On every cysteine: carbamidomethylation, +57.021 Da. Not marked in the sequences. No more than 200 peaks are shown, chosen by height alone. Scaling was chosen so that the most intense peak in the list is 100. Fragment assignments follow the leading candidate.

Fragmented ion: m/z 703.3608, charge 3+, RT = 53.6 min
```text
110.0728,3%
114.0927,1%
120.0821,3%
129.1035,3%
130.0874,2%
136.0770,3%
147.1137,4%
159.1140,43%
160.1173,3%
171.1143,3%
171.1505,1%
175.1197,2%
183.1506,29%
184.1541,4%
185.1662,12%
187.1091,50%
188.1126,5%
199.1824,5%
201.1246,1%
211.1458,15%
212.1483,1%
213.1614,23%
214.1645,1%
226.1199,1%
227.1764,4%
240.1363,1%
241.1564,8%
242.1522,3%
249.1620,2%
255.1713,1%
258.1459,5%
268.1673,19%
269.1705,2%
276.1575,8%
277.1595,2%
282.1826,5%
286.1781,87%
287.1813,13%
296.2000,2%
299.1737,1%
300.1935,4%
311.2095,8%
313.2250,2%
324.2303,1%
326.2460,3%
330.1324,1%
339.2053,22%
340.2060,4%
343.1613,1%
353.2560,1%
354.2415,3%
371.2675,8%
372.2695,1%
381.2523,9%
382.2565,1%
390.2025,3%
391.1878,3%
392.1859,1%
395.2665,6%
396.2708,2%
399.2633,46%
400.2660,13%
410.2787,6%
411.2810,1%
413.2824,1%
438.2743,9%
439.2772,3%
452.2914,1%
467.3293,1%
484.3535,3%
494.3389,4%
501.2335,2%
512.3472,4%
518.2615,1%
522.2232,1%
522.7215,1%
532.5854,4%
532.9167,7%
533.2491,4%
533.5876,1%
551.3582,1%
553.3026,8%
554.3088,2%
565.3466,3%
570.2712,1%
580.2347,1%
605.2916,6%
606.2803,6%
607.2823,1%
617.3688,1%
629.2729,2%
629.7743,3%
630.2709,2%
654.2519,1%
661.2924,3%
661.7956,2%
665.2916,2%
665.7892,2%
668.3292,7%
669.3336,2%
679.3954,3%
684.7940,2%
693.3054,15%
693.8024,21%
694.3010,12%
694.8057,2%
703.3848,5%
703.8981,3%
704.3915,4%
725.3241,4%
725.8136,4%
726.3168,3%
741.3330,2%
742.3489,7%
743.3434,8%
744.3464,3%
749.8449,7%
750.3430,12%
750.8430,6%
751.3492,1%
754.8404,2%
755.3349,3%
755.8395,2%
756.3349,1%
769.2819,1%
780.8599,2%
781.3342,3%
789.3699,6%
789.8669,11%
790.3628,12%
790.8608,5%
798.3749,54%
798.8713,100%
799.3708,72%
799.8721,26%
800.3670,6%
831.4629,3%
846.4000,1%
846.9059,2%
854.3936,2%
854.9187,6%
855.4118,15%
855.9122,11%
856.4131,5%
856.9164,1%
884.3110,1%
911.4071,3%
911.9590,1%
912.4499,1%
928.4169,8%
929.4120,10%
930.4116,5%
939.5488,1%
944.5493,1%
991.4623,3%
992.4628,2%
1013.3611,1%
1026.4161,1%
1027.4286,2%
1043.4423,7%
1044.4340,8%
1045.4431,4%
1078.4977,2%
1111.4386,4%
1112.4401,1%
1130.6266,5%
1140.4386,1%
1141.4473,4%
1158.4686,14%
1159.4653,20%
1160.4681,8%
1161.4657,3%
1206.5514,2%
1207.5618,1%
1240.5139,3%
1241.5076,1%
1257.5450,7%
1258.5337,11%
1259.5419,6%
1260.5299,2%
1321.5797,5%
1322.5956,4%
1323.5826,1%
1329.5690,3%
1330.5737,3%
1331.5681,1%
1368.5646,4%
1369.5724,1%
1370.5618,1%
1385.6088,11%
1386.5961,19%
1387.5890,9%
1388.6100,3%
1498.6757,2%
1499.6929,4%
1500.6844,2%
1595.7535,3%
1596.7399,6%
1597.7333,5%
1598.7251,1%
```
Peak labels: y1+ +K = 147.1137, y2+ +E = 276.1575, y3+ +N(deam) = 391.1878, y5+ +SQ = 606.2803, y6+ +H = 743.3434, y8+ +GE = 929.4120, y9+ +D = 1044.4340, y10+ +D = 1159.4653, y10++ = 580.2347, y11+ +V = 1258.5337, y11++ = 629.7743, y12+ +A = 1329.5690, y12++ = 665.2916, y13+ +G = 1386.5961, y13++ = 693.8024, y14+ +L = 1499.6929, y14++ = 750.3430, y15+ +P = 1596.7399, y15++ = 798.8713, y16++ +I = 855.4118, y17++ +L = 911.9590, b2+ +SV = 187.1091, b3+ +V = 286.1781, b4+ +L = 399.2633, b5+ +I = 512.3472, y1-H2O+ = 129.1035, y1-NH3+ = 130.0874, y2-H2O+ = 258.1459, y4-H2O+ = 501.2335, y6-H2O+ = 725.3241, y8-H2O+ = 911.4071, y9-H2O+ = 1026.4161, y9-NH3+ = 1027.4286, y10-H2O+ = 1141.4473, y11-H2O+ = 1240.5139, y13-H2O+ = 1368.5646, y13-H2O++ = 684.7940, y14-H2O++ = 741.3330, y15-H2O++ = 789.8669, y15-NH3++ = 790.3628, y16-H2O++ = 846.4000, y16-NH3++ = 846.9059, b3-H2O+ = 268.1673, b4-H2O+ = 381.2523, b5-H2O+ = 494.3389, a2+ = 159.1140, a4+ = 371.2675, a5+ = 484.3535, LG internal = 171.1143, IP-CO internal = 183.1506, VL-CO internal = 185.1662, LI-CO internal = 199.1824, IP internal = 211.1458, VL internal = 213.1614, LI internal = 227.1764, LGA internal = 242.1522, LIP internal = 324.2303, VLI internal = 326.2460, VDD internal = 330.1324, PLGA internal = 339.2053, PLGAV internal = 438.2743, PLGAVD internal = 553.3026, imm H = 110.0728, a2+ M+1 = 160.1173, IP-CO internal M+1 = 184.1541, b2+ M+1 = 188.1126, IP internal M+1 = 212.1483, VL internal M+1 = 214.1645, b3-H2O+ M+1 = 269.1705, y2+ M+1 = 277.1595, b3+ M+1 = 287.1813, PLGA internal M+1 = 340.2060, a4+ M+1 = 372.2695, b4-H2O+ M+1 = 382.2565, b4+ M+1 = 400.2660, PLGAV internal M+1 = 439.2772, PLGAVD internal M+1 = 554.3088, y5+ M+1 = 607.2823, y11++ M+1 = 630.2709, y12++ M+1 = 665.7892, y13++ M+1 = 694.3010, y13++ M+2 = 694.8057, y6+ M+1 = 744.3464, y14++ M+1 = 750.8430, y14++ M+2 = 751.3492, y15-NH3++ M+1 = 790.8608, y15++ M+1 = 799.3708, y15++ M+2 = 799.8721, y15++ M+3 = 800.3670, y16++ M+1 = 855.9122, y16++ M+2 = 856.4131, y16++ M+3 = 856.9164, y8+ M+1 = 930.4116, y9+ M+1 = 1045.4431, y10+ M+1 = 1160.4681, y10+ M+2 = 1161.4657, y11-H2O+ M+1 = 1241.5076, y11+ M+1 = 1259.5419, y12+ M+1 = 1330.5737, y12+ M+2 = 1331.5681, y13-H2O+ M+1 = 1369.5724, y13+ M+1 = 1387.5890, y14+ M+1 = 1500.6844, y15+ M+1 = 1597.7333, y15+ M+2 = 1598.7251
Potential peptides:
  SVVLIPLGAVDDGEHSQN(deam)EK (moderate)
  SVVLIPLGAVDDGEHSQ(deam)NEK (very low)
These differ only in where the modification sits.
Taxon: Homo sapiens | Precursor neutral mass: 2107.061 Da

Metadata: Species sampled: Homo sapiens. Enzyme used for proteolysis: trypsin. Tandem mass spectra were obtained by HCD.